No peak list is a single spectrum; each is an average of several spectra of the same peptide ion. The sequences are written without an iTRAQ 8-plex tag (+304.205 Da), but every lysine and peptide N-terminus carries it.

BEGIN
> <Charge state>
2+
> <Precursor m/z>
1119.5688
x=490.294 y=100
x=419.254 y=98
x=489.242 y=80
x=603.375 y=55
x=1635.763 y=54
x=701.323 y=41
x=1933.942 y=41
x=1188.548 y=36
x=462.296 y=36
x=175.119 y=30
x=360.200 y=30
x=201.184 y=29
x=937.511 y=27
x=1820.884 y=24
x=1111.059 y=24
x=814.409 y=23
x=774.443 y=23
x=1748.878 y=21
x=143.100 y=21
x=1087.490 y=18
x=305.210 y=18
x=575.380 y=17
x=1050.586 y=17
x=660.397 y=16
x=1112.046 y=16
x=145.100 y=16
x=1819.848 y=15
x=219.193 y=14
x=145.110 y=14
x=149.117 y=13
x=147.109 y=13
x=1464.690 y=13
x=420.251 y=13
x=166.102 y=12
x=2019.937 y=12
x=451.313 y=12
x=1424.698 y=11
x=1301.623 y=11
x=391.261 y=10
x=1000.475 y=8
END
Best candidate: NAIGNYITSGELPDENAR 99%
Mods: only the fixed ones | Cleavages seen: 14 of 17 | Species: Escherichia coli | Order not fixed by the main ion series: G10-E11, P13-D14, N16-A17
Explained peaks: 490.294 is b2; 419.254 is b1; 489.242 is y4; 603.375 is b3; 1635.763 is y15; 701.323 is y6; 1188.548 is y11; 462.296 is a2; 175.119 is y1; 360.200 is y3; 937.511 is b6; 1111.059 is parent-NH3(2+); 814.409 is y7; 774.443 is b5; 1748.878 is y16; 1087.490 is y10; 305.210 is tag ion; 575.380 is a3; 1050.586 is b7; 660.397 is b4; 1819.848 is y17; 1464.690 is y13; 420.251 is b1+i; 1301.623 is y12; 391.261 is a1; 1000.475 is y9

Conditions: The material is from Escherichia coli. Fragmentation technique: HCD.